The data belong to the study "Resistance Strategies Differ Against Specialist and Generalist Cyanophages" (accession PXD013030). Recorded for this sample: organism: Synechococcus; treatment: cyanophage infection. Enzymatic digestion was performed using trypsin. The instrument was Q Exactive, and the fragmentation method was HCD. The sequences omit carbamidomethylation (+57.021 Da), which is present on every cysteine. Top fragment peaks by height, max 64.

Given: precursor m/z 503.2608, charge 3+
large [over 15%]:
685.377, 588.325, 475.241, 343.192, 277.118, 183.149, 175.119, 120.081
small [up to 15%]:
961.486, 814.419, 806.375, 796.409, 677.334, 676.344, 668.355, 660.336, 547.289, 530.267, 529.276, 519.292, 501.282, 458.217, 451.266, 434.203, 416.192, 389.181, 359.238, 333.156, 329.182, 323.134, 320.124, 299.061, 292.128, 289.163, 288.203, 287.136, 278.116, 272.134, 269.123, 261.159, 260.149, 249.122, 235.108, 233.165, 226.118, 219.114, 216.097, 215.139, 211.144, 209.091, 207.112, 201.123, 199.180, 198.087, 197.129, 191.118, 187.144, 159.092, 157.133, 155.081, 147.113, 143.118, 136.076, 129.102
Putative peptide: FANTIFEPIWNR
Est. probability: 99%
Other possibilities: -
Mods: none
Molecular formula: C72H102N18O18
Calculated monoisotopic mass: 1506.7619 Da
Precursor error: -0.9 ppm
Intensity explained: 83%
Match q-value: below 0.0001
Ions assigned: [(120.081, "imm(F)"), (685.377, "y5"), (475.241, "y3"), (343.192, "y5^2+"), (588.325, "y4"), (183.149, "internal-PI-28"), (277.118, "internal-FE"), (175.119, "y1"), (416.192, "b4-18"), (529.276, "b5-18"), (434.203, "b4"), (547.289, "b5"), (211.144, "internal-PI"), (159.092, "imm(W)"), (961.486, "y7"), (289.163, "y2"), (796.409, "y6-18"), (677.334, "b6-17"), (233.165, "internal-IF-28"), (191.118, "a2"), (676.344, "b6-18"), (333.156, "b3"), (216.097, "internal-NT"), (519.292, "a5"), (458.217, "y3-17"), (249.122, "internal-FE-28"), (219.114, "b2"), (215.139, "internal-TI"), (814.419, "y6"), (197.129, "internal-TI-18"), (806.375, "b7-17"), (198.087, "internal-NT-18"), (261.159, "internal-IF"), (668.355, "y5-17"), (287.136, "internal-ANT"), (269.123, "internal-ANT-18"), (187.144, "internal-TI-28"), (329.182, "internal-NTI"), (272.134, "y2-17")]